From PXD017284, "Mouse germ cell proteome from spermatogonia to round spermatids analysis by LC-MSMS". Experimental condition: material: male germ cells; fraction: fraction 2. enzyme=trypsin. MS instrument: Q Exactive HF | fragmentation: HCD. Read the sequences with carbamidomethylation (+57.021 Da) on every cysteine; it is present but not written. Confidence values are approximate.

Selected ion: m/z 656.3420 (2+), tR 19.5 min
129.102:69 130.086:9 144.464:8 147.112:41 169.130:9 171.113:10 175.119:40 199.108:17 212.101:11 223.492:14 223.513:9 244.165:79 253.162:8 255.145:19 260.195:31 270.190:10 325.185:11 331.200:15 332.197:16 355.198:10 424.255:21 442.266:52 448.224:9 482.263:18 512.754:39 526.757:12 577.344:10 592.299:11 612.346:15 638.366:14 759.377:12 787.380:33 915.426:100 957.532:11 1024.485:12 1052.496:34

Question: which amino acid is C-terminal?
K (lysine).

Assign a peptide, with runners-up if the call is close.
1. LREQMEQHLK: 99%

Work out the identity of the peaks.
129.102 y1-H2O, 130.086 y1-NH3, 147.112 y1, 253.162 b2-NH3, 260.195 y2, 270.190 b2, 448.224 y7-H2O(2+), 512.754 y8-H2O(2+), 526.757 b8(2+), 759.377 a6, 787.380 b6, 915.426 b7, 1024.485 y8-H2O, 1052.496 b8

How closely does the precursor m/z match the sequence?
Expected m/z 656.3455; deviation -5.4 ppm.

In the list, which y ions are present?
y1 and y2.